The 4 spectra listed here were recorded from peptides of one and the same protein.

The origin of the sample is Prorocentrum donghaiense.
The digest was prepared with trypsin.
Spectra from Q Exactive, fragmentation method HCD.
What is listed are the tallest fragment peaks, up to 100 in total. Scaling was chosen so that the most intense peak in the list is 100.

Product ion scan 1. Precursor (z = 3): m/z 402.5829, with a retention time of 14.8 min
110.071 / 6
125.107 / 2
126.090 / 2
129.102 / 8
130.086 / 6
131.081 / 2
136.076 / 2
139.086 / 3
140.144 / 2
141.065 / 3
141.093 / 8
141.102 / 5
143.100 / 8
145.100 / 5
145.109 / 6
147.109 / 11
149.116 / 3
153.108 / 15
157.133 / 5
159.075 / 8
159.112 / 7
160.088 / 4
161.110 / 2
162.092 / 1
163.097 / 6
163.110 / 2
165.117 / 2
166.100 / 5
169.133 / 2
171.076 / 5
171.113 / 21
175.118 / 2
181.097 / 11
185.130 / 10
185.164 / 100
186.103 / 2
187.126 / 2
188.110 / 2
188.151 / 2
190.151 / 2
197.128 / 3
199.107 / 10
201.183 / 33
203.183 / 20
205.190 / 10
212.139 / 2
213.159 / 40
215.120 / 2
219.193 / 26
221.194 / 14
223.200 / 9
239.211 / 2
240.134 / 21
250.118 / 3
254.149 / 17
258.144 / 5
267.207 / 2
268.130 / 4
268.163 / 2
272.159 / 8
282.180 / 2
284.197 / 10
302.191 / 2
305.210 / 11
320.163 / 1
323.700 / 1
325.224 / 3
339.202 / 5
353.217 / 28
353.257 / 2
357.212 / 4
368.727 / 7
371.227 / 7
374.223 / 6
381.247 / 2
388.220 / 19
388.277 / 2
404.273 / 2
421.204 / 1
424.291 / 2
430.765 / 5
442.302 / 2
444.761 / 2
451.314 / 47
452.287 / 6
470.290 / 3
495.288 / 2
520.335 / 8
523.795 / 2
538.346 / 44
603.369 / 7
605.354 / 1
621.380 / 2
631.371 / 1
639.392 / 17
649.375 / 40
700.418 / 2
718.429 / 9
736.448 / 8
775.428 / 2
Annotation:
y1 +K[iTRAQ8plex]	451.314
y2 +S	538.346
y3 +T	639.392
y4 +P	736.448
y4(2+)	368.727
b2 +VI	213.159
b3 +A	284.197
b4 +S	371.227
b5 +V	470.290
y2-H2O	520.335
y3-H2O	621.380
y4-H2O	718.429
b4-H2O	353.217
b5-H2O	452.287
a2	185.164
a5	442.302
p(2+)	603.369
internal ASV-H2O	240.134
internal IAS-H2O	254.149
internal ASV	258.144
internal IAS	272.159
cleaved tag	305.210
Sequences that fit: {"VIASVPTSK[iTRAQ8plex]": 0.99}

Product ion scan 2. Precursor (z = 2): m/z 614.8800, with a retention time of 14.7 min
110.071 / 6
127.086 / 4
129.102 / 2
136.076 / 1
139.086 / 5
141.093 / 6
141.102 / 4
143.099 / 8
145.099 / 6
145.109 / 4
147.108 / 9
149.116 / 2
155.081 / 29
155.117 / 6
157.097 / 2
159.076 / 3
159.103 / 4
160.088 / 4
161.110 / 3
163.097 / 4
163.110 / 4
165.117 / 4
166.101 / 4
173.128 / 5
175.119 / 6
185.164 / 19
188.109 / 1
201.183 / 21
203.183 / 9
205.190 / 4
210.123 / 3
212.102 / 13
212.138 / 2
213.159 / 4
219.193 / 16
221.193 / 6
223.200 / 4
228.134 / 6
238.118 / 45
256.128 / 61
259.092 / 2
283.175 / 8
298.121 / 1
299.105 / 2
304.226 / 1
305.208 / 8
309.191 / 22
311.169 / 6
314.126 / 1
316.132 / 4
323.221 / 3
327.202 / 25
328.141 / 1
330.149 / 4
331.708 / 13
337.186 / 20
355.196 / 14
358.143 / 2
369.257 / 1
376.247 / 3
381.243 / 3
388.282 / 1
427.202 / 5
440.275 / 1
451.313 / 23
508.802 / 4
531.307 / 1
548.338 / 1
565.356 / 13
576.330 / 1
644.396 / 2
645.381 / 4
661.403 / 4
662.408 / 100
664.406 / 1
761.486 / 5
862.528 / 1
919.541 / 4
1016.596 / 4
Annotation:
y1 +K[iTRAQ8plex]	451.313
y2 +N	565.356
y3 +P	662.408
y4 +V	761.486
y4(2+)	381.243
y5 +T	862.528
y6 +G	919.541
y7 +P	1016.596
y7(2+)	508.802
b2 +IV	213.159
b7	664.406
y2-NH3	548.338
y3-H2O	644.396
y3-NH3	645.381
a2	185.164
internal PGT-H2O	238.118
internal PGT	256.128
internal VPN	311.169
internal VPGT	355.196
cleaved tag	305.208
Sequences that fit: {"IVPGTVPNK[iTRAQ8plex]": 0.99}

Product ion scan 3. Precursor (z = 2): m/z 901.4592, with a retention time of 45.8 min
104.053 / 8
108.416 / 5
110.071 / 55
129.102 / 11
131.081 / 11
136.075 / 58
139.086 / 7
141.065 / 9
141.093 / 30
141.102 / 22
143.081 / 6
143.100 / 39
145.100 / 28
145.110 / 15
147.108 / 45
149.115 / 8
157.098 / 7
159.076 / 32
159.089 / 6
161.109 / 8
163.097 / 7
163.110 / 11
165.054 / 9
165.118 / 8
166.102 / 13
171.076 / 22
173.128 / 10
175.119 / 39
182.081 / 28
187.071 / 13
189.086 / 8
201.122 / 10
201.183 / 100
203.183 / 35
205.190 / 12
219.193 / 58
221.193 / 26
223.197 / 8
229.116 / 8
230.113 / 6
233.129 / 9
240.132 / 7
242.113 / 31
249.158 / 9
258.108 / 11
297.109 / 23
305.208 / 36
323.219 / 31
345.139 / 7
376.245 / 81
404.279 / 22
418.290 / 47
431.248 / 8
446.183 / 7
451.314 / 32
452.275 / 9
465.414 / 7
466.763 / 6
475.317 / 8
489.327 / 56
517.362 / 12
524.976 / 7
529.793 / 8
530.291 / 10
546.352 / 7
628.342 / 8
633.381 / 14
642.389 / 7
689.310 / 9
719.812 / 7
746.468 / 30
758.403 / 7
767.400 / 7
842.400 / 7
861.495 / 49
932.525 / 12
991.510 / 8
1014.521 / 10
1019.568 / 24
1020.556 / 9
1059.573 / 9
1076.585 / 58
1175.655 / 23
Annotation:
y1 +Y	182.081
y2 +D	297.109
b1 +[iTRAQ8plex]-A	376.245
b2 +I	489.327
b3 +G	546.352
b4 +S	633.381
b5 +I	746.468
b6 +D	861.495
b7 +A	932.525
b8 +S	1019.568
b9 +G	1076.585
b10 +V	1175.655
internal SAA	230.113
internal AAD	258.108
internal SAAD	345.139
immonium Y	136.075
Sequences that fit: {"[iTRAQ8plex]-AIGSIDASGVTSAADY": 0.99}

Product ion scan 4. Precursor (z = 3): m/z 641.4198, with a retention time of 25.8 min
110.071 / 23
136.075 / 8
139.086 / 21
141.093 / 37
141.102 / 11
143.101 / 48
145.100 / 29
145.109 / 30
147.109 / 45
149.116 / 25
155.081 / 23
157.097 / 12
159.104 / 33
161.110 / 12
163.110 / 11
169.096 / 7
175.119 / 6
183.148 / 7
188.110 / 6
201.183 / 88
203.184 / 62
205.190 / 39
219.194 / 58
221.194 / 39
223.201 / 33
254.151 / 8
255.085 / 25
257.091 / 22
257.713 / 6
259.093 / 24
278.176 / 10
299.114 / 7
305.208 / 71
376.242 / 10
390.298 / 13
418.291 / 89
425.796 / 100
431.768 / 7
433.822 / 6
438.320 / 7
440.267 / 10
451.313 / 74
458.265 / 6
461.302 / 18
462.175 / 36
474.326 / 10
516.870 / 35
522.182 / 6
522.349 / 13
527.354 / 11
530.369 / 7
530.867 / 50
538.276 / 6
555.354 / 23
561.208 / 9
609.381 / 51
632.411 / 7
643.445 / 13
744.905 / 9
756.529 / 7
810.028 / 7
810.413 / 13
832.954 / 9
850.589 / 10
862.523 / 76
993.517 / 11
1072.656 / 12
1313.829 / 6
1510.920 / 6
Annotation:
y1 +K[iTRAQ8plex]	451.313
y2 +A	522.349
y3 +S	609.381
y6 +PGV	862.523
y6(2+)	431.768
y8 +PL	1072.656
b1 +[iTRAQ8plex]-I	418.291
b2 +K[iTRAQ8plex]	850.589
b2(2+)	425.796
b3(2+) +P	474.326
b4(2+) +L	530.867
a1	390.298
cleaved tag	305.208
Sequences that fit: {"[iTRAQ8plex]-IK[iTRAQ8plex]PLPGVSAK[iTRAQ8plex]": 0.99}

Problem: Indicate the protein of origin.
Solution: Peridinin-chlorophyll a-binding protein (PCP, A0A2U8YM09).

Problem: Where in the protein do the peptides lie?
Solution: IKPLPGVSAK (245-254), AIGSIDASGVTSAADY (285-300), VIASVPTSK (310-318), IVPGTVPNK (329-337).

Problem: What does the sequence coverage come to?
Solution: Coverage = 44/365 residues = 12%.